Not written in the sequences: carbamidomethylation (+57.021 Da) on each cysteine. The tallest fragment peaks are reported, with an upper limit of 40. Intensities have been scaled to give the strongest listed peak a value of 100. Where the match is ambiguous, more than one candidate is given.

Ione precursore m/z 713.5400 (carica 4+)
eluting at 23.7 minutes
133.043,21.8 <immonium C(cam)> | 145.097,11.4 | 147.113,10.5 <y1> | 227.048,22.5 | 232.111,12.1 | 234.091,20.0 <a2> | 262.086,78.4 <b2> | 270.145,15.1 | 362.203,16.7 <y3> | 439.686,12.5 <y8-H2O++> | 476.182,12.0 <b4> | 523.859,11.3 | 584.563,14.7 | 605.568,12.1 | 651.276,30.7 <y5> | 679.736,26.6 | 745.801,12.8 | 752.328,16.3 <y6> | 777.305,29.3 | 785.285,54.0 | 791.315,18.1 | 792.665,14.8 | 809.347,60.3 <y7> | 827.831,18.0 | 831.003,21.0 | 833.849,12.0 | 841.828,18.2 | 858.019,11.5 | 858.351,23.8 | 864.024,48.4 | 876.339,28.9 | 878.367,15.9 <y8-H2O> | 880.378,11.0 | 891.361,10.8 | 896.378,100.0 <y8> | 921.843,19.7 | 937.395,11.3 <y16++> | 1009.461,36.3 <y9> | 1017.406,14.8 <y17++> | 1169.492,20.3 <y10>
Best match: TCVDVNECDLNPNICLSGTCENTK with a potassium ion in place of a proton (+37.956 Da); the site is not settled
Reliability: fairly high, 90%

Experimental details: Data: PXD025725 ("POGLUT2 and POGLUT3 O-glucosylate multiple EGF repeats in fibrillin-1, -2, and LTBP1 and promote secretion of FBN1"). The sample originates from Homo sapiens. Experimental condition: strain: primary dermal fibroblasts; material: FBN1 immunoprecipitated from conditioned medium; protein: endogenous full-length FBN1. Proteolysis: trypsin. Tandem mass spectra were obtained on Q Exactive by means of HCD fragmentation.